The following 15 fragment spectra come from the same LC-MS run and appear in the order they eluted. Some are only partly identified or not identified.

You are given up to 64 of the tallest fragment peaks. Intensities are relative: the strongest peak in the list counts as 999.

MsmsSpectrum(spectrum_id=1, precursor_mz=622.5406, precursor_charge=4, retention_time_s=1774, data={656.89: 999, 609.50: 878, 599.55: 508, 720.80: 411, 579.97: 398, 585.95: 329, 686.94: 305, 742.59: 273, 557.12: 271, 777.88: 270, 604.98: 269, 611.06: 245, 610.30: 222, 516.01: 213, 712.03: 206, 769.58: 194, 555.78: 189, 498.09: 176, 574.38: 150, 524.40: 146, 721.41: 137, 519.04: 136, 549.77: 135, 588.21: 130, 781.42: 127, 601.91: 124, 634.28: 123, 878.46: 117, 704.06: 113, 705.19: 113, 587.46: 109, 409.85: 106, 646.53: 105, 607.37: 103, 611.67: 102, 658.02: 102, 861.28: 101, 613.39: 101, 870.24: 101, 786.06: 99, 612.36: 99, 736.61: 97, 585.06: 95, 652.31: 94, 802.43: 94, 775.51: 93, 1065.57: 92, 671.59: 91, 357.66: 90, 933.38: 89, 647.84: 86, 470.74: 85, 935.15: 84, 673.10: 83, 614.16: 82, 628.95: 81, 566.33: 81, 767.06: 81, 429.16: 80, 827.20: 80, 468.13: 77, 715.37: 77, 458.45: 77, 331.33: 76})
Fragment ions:
m/z 331.33: y3
m/z 599.55: y11^2
m/z 656.89: y12^2
m/z 720.80: y13^2
m/z 777.88: y14^2
m/z 878.46: y16^2
m/z 585.95: y16^3
m/z 686.94: y19^3
m/z 429.16: b4
m/z 933.38: b9
m/z 588.21: b11^2
m/z 715.37: b7-NH3
Call: LNNSSSESNNQDSGQLDHTKPSK (confidence 99%)

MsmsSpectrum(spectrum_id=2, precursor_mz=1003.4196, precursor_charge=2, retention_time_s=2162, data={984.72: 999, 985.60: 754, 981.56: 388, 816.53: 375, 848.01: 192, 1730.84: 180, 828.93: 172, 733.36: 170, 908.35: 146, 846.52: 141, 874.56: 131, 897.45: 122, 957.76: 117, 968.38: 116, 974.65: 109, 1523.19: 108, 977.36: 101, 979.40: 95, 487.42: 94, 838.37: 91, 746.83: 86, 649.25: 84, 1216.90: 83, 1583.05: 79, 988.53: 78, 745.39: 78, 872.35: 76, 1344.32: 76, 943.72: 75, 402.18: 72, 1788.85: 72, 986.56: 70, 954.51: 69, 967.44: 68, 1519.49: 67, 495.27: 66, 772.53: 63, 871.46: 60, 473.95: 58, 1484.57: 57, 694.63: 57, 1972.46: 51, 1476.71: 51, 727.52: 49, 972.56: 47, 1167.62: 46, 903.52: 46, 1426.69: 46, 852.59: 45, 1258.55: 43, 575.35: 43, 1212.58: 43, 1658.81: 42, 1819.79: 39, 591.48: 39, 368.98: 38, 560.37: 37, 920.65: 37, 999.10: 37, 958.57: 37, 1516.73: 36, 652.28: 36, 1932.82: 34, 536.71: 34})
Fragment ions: -
Call: unassigned

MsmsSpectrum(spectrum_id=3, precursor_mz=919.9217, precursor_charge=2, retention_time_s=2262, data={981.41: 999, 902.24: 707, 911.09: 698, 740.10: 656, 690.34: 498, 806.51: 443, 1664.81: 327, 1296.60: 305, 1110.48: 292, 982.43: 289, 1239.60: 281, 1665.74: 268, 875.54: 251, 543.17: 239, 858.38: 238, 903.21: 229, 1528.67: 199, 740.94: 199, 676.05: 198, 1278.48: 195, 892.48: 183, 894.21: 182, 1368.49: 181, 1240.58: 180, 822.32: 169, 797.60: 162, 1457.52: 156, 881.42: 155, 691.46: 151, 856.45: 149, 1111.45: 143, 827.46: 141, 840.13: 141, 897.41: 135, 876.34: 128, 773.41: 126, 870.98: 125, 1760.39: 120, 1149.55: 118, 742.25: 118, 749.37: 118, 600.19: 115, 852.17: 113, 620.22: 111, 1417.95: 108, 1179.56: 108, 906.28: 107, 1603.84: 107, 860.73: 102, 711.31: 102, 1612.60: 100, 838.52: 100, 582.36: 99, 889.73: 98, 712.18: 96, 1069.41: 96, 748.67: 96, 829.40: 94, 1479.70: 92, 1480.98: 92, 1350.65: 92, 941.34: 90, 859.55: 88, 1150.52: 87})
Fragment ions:
m/z 543.17: y4
m/z 690.34: y5
m/z 827.46: y6
m/z 981.41: y8
m/z 1110.48: y9
m/z 1239.60: y10
m/z 620.22: y10^2
m/z 1368.49: y11
m/z 806.51: y13^2
m/z 600.19: b5
m/z 858.38: b7
m/z 1149.55: b10
m/z 1296.60: b11
m/z 1664.81: b14
m/z 740.10: y12-H2O^2
m/z 582.36: b5-H2O
m/z 711.31: b6-H2O
m/z 897.41: b8-H2O
m/z 1278.48: b11-H2O
m/z 911.09: precursor-H2O^2
m/z 691.46: y5 isotope
m/z 859.55: b7 isotope
m/z 982.43: y8 isotope
m/z 1111.45: y9 isotope
m/z 1150.52: b10 isotope
m/z 1240.58: y10 isotope
m/z 1665.74: b14 isotope
Call: VKDQEEEGPHFC[Carbamidomethyl]AHR (confidence 99%)

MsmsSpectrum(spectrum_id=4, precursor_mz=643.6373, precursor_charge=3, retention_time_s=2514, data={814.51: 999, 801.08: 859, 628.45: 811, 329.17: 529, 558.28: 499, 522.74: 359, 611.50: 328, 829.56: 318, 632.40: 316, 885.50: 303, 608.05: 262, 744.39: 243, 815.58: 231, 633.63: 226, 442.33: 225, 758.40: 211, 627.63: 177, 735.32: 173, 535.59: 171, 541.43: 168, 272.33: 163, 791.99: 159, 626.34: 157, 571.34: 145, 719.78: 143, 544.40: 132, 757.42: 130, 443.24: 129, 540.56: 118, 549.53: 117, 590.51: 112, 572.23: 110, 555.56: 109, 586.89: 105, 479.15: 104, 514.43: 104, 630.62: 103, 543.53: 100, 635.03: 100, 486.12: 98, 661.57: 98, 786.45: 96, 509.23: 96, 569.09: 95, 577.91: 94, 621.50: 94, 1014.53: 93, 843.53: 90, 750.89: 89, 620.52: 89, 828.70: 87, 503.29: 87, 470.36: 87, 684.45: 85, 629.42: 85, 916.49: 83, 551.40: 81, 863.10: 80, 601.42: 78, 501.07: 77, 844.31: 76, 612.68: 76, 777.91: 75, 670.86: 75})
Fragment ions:
m/z 272.33: y2
m/z 329.17: y3
m/z 442.33: y4
m/z 571.34: y5
m/z 628.45: y6
m/z 757.42: y7
m/z 814.51: y8
m/z 885.50: y9
m/z 1014.53: y10
m/z 544.40: b6
m/z 601.42: b7
m/z 522.74: b11^2
m/z 558.28: b12^2
m/z 586.89: b13^2
m/z 744.39: b16^2
m/z 801.08: b17^2
m/z 829.56: b18^2
m/z 670.86: b15-H2O^2
m/z 786.45: b9 or y16^2
m/z 629.42: y6 isotope
m/z 815.58: y8 isotope
Call: KASAGEGGQEEAGEGELGPR (confidence 99%)

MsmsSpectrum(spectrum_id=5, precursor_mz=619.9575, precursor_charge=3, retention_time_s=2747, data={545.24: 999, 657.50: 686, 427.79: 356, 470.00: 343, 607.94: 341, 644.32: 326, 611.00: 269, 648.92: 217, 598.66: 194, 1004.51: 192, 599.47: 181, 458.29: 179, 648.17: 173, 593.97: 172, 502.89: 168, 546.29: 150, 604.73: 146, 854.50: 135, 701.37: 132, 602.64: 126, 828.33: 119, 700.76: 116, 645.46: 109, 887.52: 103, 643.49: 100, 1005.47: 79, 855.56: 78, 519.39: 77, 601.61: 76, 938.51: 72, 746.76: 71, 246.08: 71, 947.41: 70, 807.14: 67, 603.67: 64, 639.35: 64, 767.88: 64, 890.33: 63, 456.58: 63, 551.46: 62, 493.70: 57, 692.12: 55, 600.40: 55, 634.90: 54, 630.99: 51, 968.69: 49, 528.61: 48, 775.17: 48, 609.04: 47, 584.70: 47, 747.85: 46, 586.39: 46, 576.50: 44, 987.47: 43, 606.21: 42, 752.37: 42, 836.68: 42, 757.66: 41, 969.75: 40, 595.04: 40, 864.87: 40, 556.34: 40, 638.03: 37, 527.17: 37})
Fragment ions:
m/z 246.08: y2
m/z 458.29: y4
m/z 545.24: y5
m/z 644.32: y6
m/z 854.50: y8
m/z 427.79: y8^2
m/z 890.33: b8
m/z 947.41: b9
m/z 1004.51: b10
m/z 502.89: b10^2
m/z 607.94: b12^2
m/z 657.50: b13^2
m/z 700.76: b14^2
m/z 546.29: y5 isotope
m/z 645.46: y6 isotope
m/z 855.56: y8 isotope
m/z 1005.47: b10 isotope
Call: RDAC[Carbamidomethyl]QGDSGGPLVSPDAR (confidence 99%)

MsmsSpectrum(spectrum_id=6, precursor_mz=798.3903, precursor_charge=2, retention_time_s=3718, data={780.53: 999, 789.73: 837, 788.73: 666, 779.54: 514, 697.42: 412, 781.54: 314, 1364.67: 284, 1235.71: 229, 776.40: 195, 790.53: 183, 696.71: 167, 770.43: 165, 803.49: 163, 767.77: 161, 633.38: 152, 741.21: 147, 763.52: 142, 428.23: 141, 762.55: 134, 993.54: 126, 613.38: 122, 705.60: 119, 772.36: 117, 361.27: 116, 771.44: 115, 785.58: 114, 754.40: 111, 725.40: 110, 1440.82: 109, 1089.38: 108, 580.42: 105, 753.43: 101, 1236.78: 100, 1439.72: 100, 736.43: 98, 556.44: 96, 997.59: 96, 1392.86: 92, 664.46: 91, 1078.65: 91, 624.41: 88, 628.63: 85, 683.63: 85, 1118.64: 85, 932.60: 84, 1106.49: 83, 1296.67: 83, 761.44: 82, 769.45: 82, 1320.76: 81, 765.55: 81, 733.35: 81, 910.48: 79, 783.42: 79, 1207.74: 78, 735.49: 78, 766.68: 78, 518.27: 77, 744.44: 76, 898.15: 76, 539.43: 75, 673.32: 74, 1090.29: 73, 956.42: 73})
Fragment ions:
m/z 361.27: y3
m/z 803.49: y7
m/z 932.60: y8
m/z 1439.72: y12
m/z 664.46: b5
m/z 993.54: b8
m/z 1106.49: b9
m/z 1235.71: b10
m/z 1364.67: b11
m/z 776.40: b6-NH3
m/z 1078.65: a9
m/z 1207.74: a10
m/z 789.73: precursor-H2O^2
m/z 1236.78: b10 isotope
m/z 1440.82: y12 isotope
Call: RTEYNESLLEEGR (confidence 90%)

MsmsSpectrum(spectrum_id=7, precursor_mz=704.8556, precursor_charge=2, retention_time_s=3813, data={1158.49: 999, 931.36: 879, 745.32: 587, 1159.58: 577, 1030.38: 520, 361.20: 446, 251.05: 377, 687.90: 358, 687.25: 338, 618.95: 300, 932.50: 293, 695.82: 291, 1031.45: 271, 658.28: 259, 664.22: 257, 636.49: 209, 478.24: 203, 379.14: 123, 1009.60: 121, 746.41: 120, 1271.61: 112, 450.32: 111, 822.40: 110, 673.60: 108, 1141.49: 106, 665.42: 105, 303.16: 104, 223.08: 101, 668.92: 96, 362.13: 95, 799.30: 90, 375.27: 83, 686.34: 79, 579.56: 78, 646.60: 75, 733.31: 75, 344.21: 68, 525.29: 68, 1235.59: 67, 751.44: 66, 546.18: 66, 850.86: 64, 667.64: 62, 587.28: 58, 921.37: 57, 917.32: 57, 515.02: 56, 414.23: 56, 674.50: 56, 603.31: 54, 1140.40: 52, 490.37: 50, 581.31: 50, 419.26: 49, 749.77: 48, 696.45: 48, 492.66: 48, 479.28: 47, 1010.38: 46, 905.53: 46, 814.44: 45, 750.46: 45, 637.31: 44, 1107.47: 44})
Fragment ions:
m/z 303.16: y2
m/z 658.28: y5
m/z 745.32: y6
m/z 931.36: y7
m/z 1030.38: y8
m/z 1158.49: y9
m/z 1271.61: y10
m/z 636.49: y10^2
m/z 251.05: b2
m/z 379.14: b3
m/z 478.24: b4
m/z 664.22: b5
m/z 751.44: b6
m/z 414.23: y3-H2O
m/z 1140.40: y9-H2O
m/z 1141.49: y9-NH3
m/z 361.20: b3-H2O
m/z 733.31: b6-H2O
m/z 223.08: a2
m/z 450.32: a4
m/z 695.82: precursor-H2O^2
m/z 479.28: b4 isotope
m/z 746.41: y6 isotope
m/z 932.50: y7 isotope
m/z 1031.45: y8 isotope
m/z 1159.58: y9 isotope
Call: HLQVWSPEEQR (confidence 99%)

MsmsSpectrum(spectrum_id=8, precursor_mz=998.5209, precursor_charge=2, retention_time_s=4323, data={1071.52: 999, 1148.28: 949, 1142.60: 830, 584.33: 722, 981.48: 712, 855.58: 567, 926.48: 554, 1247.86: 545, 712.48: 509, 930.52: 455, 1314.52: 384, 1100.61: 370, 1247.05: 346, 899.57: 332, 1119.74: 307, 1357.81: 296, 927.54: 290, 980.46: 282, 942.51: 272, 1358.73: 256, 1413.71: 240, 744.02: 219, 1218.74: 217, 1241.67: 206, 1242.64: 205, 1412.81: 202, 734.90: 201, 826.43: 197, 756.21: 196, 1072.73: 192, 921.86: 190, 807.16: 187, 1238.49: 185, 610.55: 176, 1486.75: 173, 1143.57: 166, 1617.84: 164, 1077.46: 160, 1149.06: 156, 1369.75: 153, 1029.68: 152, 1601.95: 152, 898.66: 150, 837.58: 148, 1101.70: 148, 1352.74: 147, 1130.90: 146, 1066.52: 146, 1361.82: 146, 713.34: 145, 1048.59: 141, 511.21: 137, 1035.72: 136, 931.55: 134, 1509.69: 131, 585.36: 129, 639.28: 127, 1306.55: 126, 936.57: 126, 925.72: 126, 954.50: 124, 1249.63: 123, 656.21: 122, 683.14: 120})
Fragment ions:
m/z 584.33: y5
m/z 712.48: y6
m/z 930.52: y8
m/z 1029.68: y9
m/z 1100.61: y10
m/z 1357.81: y13
m/z 511.21: b5
m/z 639.28: b6
m/z 1066.52: b11
m/z 1412.81: b14
m/z 1509.69: b15
m/z 1048.59: b11-H2O
m/z 585.36: y5 isotope
m/z 713.34: y6 isotope
m/z 931.55: y8 isotope
m/z 1101.70: y10 isotope
m/z 1358.73: y13 isotope
Call: GPQLDQGEAAVAFKPTPNR (confidence 99%)

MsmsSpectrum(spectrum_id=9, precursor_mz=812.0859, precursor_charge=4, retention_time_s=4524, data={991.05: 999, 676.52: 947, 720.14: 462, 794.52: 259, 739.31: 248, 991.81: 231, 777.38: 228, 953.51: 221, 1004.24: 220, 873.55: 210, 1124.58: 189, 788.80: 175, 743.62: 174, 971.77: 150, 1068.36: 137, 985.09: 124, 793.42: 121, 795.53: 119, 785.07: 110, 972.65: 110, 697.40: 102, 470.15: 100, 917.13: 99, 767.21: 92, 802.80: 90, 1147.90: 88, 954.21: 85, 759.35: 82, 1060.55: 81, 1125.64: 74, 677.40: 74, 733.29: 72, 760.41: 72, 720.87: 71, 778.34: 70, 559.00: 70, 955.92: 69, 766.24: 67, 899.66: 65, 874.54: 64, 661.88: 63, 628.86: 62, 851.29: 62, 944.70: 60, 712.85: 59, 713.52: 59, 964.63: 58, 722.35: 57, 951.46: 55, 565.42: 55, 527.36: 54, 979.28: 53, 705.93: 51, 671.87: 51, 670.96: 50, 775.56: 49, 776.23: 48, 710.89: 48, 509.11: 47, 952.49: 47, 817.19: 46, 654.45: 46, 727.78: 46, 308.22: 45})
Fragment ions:
m/z 722.35: y5
m/z 851.29: y6
m/z 873.55: y14^2
m/z 953.51: y15^2
m/z 1004.24: y16^2
m/z 1068.36: y17^2
m/z 1147.90: y18^2
m/z 991.05: y24^3
m/z 951.46: b8
Call: FQGPTC[Carbamidomethyl]EMC[Carbamidomethyl]QTC[Carbamidomethyl]LGVC[Carbamidomethyl]AEHKEC[Carbamidomethyl]VQC[Carbamidomethyl]R (confidence 99%)

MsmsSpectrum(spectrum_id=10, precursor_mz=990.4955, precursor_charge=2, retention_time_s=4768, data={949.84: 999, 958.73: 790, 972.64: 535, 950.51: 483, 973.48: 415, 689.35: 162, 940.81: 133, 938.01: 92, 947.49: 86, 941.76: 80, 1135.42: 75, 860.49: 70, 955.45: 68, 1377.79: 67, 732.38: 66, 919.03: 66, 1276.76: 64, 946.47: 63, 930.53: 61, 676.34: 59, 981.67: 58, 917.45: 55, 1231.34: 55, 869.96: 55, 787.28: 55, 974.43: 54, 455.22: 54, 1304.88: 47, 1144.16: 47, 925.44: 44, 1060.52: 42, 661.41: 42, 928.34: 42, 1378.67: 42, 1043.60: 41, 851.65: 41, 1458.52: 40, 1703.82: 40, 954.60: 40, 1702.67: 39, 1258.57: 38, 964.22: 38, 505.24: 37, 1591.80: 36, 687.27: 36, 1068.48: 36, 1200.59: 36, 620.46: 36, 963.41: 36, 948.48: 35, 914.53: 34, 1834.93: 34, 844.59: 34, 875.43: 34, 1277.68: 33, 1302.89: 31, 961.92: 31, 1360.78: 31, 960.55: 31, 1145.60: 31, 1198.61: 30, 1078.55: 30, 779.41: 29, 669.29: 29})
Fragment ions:
m/z 505.24: y4
m/z 661.41: y5
m/z 732.38: y6
m/z 860.49: y7
m/z 947.49: y8
m/z 1060.52: y9
m/z 1276.76: y11
m/z 1377.79: y12
m/z 689.35: y12^2
m/z 1591.80: y14
m/z 869.96: y15^2
m/z 930.53: y8-NH3
m/z 1043.60: y9-NH3
m/z 1258.57: y11-H2O
m/z 1360.78: y12-NH3
m/z 1834.93: y16-NH3
m/z 676.34: a6
m/z 981.67: precursor-H2O^2
m/z 948.48: y8 isotope
m/z 1277.68: y11 isotope
m/z 1378.67: y12 isotope
Call: QLM[Oxidation]TLTSELSQARDENK (confidence 99%)

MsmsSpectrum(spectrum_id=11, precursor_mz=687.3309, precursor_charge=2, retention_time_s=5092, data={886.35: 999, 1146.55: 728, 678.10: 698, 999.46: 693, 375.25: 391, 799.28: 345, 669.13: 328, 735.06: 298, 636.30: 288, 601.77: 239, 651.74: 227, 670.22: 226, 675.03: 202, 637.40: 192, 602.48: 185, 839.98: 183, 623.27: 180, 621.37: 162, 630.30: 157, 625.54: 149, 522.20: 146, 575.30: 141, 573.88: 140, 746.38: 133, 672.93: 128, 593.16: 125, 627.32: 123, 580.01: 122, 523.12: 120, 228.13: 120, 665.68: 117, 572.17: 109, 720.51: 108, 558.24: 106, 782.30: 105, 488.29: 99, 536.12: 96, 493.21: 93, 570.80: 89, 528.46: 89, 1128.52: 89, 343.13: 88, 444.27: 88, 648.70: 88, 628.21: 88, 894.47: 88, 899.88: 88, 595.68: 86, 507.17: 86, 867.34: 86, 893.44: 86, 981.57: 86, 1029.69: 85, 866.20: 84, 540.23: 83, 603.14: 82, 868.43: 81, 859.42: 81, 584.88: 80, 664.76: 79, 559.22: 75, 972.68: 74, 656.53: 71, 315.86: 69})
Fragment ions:
m/z 522.20: y4
m/z 636.30: y5
m/z 799.28: y6
m/z 886.35: y7
m/z 999.46: y8
m/z 1146.55: y9
m/z 573.88: y9^2
m/z 630.30: y10^2
m/z 228.13: b2
m/z 375.25: b3
m/z 488.29: b4
m/z 575.30: b5
m/z 782.30: y6-NH3
m/z 1128.52: y9-H2O
m/z 558.24: b5-NH3
m/z 678.10: precursor-H2O^2
Call: NLFLSYNC[Carbamidomethyl]QSK (confidence 99%)

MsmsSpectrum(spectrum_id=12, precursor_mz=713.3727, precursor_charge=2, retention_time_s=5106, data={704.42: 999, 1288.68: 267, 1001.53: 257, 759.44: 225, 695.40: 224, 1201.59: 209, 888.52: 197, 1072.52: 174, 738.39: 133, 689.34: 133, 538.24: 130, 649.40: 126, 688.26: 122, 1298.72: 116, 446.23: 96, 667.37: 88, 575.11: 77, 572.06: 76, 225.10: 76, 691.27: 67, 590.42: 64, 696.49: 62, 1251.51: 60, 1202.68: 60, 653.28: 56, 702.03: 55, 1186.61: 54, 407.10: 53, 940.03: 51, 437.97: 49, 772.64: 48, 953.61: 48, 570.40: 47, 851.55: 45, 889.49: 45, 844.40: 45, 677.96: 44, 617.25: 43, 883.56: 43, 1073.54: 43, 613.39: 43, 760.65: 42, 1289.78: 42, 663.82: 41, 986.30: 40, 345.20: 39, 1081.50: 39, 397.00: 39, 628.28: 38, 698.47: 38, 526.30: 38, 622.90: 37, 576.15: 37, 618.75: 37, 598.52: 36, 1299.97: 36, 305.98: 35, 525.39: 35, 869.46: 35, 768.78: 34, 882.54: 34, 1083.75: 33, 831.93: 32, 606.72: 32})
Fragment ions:
m/z 345.20: y3
m/z 446.23: y4
m/z 688.26: y6
m/z 759.44: y7
m/z 888.52: y8
m/z 1001.53: y9
m/z 1072.52: y10
m/z 1201.59: y11
m/z 1288.68: y12
m/z 225.10: b2
m/z 538.24: b5
m/z 667.37: b6
m/z 738.39: b7
m/z 1081.50: b10
m/z 1251.51: b12
m/z 407.10: b4-H2O
m/z 649.40: b6-H2O
m/z 704.42: precursor-H2O^2
m/z 889.49: y8 isotope
m/z 1073.54: y10 isotope
m/z 1202.68: y11 isotope
m/z 1289.78: y12 isotope
Call: HSEALEALETGIR (confidence 99%)

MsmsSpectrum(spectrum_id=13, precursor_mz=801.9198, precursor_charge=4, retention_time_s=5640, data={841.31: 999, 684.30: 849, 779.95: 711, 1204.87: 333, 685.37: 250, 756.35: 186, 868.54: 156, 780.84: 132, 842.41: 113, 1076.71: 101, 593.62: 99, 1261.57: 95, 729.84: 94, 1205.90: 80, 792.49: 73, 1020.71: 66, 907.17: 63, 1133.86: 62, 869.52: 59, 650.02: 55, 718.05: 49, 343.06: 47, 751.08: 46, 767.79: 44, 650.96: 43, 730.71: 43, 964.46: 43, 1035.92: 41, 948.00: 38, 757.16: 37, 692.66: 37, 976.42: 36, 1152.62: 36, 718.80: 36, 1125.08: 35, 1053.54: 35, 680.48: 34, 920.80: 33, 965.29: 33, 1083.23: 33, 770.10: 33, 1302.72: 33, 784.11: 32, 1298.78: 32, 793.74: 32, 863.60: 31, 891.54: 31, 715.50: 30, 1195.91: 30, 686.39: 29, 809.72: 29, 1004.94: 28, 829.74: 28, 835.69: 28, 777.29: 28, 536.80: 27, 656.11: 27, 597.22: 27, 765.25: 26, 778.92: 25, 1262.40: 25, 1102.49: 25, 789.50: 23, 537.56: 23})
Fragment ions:
m/z 684.30: y7
m/z 868.54: y9
m/z 1053.54: y11
m/z 593.62: b10^2
m/z 1298.78: b11
m/z 729.84: b12^2
m/z 907.17: b15^2
m/z 1076.71: b18^2
m/z 756.35: b19^3
m/z 779.95: b20^3
m/z 1204.87: b21^2
m/z 1261.57: b22^2
m/z 841.31: b22^3
m/z 685.37: y7 isotope
m/z 869.52: y9 isotope
Call: YQSHRDTIALLC[Carbamidomethyl]KPEPELNAAIPSANPAK (confidence 99%)

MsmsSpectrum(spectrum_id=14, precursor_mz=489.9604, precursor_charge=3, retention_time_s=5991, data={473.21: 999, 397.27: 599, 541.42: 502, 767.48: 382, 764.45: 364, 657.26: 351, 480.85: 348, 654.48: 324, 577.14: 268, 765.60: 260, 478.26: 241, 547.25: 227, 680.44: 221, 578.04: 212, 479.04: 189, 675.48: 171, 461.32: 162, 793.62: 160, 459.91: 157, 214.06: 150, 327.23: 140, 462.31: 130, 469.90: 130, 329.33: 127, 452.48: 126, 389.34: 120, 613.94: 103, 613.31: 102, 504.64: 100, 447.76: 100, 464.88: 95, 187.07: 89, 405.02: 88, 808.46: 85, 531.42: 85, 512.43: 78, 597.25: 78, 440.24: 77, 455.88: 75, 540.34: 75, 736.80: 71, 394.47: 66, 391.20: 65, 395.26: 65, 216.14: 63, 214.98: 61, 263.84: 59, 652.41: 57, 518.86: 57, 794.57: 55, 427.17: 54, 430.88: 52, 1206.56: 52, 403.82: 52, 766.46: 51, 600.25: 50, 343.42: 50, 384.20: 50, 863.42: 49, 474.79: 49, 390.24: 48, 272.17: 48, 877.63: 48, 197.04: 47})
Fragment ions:
m/z 389.34: y3
m/z 547.25: y5
m/z 675.48: y6
m/z 512.43: b4
m/z 680.44: b6
m/z 793.62: b7
m/z 397.27: b7^2
m/z 461.32: b8^2
m/z 504.64: b9^2
m/z 540.34: b10^2
m/z 329.33: y6-H2O^2
m/z 469.90: y9-H2O^2
m/z 452.48: b8-H2O^2
m/z 531.42: b10-H2O^2
m/z 794.57: b7 isotope
Call: ERLLPALQSAITR (confidence 99%)

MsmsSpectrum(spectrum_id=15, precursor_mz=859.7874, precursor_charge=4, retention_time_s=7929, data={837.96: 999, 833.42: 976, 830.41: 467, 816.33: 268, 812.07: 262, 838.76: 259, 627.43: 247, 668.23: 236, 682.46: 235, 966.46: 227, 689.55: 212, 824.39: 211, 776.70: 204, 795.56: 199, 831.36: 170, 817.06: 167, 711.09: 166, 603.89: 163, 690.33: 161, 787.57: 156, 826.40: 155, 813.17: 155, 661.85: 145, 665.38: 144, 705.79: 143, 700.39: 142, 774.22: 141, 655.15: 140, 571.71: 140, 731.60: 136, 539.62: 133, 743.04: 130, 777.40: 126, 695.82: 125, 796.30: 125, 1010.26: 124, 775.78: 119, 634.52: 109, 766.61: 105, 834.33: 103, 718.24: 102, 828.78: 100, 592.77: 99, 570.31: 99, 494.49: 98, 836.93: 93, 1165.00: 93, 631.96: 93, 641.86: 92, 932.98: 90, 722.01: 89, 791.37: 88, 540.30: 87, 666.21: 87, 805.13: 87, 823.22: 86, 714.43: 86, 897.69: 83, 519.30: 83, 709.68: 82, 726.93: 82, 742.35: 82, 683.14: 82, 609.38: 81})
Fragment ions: -
Call: no confident match

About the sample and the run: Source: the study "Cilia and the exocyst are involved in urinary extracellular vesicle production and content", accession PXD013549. Origin (species): Canis lupus familiaris. Sample conditions: strain: MDCK; material: extracellular vesicles from conditioned medium; medium: MEM with 5% exosome-depleted FBS; extract: ultracentrifugation pellet, tryptic digest. Digestion was done with trypsin. The instrument was LTQ Orbitrap Elite. Low-resolution MS/MS; allow 0.5 m/z on fragment masses.